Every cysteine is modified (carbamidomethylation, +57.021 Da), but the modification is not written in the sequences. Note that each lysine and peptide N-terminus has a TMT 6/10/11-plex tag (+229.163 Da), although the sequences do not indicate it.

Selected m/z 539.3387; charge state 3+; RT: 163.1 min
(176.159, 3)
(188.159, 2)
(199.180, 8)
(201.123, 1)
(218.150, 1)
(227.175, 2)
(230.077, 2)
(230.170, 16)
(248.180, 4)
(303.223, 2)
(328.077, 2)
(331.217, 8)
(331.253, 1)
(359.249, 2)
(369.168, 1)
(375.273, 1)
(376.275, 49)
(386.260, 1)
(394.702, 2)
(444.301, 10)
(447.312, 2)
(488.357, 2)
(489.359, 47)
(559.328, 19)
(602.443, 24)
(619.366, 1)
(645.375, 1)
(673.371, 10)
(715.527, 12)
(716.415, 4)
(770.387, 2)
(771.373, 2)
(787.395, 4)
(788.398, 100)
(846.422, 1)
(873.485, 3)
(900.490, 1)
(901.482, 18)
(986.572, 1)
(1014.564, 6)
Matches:
- TLDNDILLIK	confident
Chemical formula: C68[13C]8H132N14[15N]2O21 | Precursor error: -1.2 ppm | Observed mass: 1614.994 Da
Peak assignments: 376.275 -> y1; 489.359 -> y2; 602.443 -> y3; 715.527 -> y4; 331.217 -> b1; 444.301 -> b2; 559.328 -> b3; 673.371 -> b4; 788.398 -> b5; 901.482 -> b6; 1014.564 -> b7; 359.249 -> y1-NH3; 770.387 -> b5-H2O; 771.373 -> b5-NH3; 303.223 -> a1; 645.375 -> a4; 873.485 -> a6; 986.572 -> a7; 199.180 -> internal-IL-CO; 227.175 -> internal-IL; 230.077 -> internal-DN; 230.170 -> intact tag

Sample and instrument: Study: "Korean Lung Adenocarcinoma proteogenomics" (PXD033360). The sample was sourced from Homo sapiens. Sample conditions: material: lung tissue; clinical group: never-smoker lung adenocarcinoma without EGFR or ALK alteration; extract: tryptic peptides, high-pH reversed-phase fraction, global proteome; fraction: 2. Proteins were cut into peptides with trypsin. Tandem mass spectra were obtained on Q Exactive by means of HCD fragmentation.